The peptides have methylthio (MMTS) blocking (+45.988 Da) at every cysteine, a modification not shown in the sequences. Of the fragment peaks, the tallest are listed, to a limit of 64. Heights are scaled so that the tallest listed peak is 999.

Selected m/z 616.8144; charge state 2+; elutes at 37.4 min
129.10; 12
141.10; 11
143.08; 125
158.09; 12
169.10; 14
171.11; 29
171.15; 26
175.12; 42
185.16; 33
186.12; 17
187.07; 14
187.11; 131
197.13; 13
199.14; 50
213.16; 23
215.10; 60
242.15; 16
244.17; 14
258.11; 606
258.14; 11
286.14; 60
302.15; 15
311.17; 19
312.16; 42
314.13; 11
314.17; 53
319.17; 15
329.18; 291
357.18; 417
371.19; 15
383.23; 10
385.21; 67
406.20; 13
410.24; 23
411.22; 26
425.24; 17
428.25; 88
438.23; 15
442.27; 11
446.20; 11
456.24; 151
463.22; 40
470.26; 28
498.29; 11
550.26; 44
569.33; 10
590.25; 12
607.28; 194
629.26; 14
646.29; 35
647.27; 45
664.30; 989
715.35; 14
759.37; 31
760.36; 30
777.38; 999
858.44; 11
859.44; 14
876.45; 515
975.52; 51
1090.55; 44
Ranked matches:
#1 AADVVIGGSGSGSR - very high, 99%
Error: -1.2 ppm | Matched intensity: 94% | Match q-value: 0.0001 | Order not fixed by the main ion series: G12-S13
Fragment ions: 175.12 = y1 | 319.17 = y3 | 406.20 = y4 | 463.22 = y5 | 550.26 = y6 | 607.28 = y7 | 664.30 = y8 | 777.38 = y9 | 876.45 = y10 | 975.52 = y11 | 1090.55 = y12 | 143.08 = b2 | 258.11 = b3 | 357.18 = b4 | 456.24 = b5 | 569.33 = b6 | 158.09 = y1-NH3 | 302.15 = y3-NH3 | 446.20 = y5-NH3 | 590.25 = y7-NH3 | 646.29 = y8-H2O | 647.27 = y8-NH3 | 759.37 = y9-H2O | 760.36 = y9-NH3 | 858.44 = y10-H2O | 438.23 = b5-H2O | 329.18 = a4 | 428.25 = a5 | 171.11 = internal IG | 171.15 = internal VV-CO | 185.16 = internal VI-CO | 187.07 = internal AD | 187.11 = internal DV-CO | 199.14 = internal VV | 213.16 = internal VI | 215.10 = internal DV | 286.14 = internal ADV | 314.17 = internal DVV | 385.21 = internal ADVV

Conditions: Species sampled: Marchantia polymorpha. The protease here was trypsin. Instrument used: Orbitrap Exploris 480. Fragmentation used: HCD.